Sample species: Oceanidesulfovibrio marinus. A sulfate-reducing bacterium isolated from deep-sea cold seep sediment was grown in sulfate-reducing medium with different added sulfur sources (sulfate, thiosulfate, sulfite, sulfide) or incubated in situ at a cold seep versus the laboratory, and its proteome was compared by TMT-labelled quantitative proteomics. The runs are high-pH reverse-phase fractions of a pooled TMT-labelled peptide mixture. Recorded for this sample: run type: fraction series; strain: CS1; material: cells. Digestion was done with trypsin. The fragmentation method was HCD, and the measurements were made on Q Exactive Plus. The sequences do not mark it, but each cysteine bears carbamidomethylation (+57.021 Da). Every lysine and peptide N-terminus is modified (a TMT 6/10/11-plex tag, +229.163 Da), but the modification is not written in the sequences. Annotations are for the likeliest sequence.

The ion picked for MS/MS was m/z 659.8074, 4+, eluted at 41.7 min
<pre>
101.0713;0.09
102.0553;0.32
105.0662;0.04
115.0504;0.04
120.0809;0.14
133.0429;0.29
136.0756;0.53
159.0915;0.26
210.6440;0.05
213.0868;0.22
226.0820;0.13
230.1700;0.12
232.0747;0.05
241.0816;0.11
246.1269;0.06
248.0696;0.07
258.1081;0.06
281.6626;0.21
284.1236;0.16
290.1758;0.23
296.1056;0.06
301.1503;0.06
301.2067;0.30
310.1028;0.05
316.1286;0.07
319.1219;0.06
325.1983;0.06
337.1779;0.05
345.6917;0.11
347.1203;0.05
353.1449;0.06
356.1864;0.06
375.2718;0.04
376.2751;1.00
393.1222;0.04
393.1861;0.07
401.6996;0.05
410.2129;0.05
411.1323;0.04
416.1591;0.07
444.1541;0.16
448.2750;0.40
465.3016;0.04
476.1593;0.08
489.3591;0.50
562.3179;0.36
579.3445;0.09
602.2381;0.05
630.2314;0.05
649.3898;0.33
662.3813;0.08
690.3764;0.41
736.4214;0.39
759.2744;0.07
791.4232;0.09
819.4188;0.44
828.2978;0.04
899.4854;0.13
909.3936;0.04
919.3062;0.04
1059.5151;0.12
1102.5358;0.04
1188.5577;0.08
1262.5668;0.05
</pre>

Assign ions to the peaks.
376.2751: y1+, 489.3591: y2+, 649.3898: y3+, 325.1983: y3++, 736.4214: y4+, 899.4854: y5+, 1059.5151: y6+, 1188.5577: y7+, 909.3936: y12++, 301.2067: b1+, 448.2750: b2+, 562.3179: b3+, 690.3764: b4+, 819.4188: b5+, 1102.5358: b8+, 1262.5668: b9+, 662.3813: a4+, 791.4232: a5+, 213.0868: internal PD, 232.0747: internal AC, 248.0696: internal SC, 258.1081: internal QE, 284.1236: internal PDA, 316.1286: internal WE, 393.1222: internal CYS-H2O, 411.1323: internal CYS, 444.1541: internal PDAC, 476.1593: internal CWE, 630.2314: internal PDACW, 759.2744: internal PDACWE, 101.0713: immonium Q, 102.0553: immonium E, 120.0809: immonium F, 133.0429: immonium C(cam), 136.0756: immonium Y, 159.0915: immonium W, 230.1700: cleaved tag

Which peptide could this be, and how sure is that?
AFNQEPDACWECYSCIK, 99%

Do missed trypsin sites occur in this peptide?
Zero.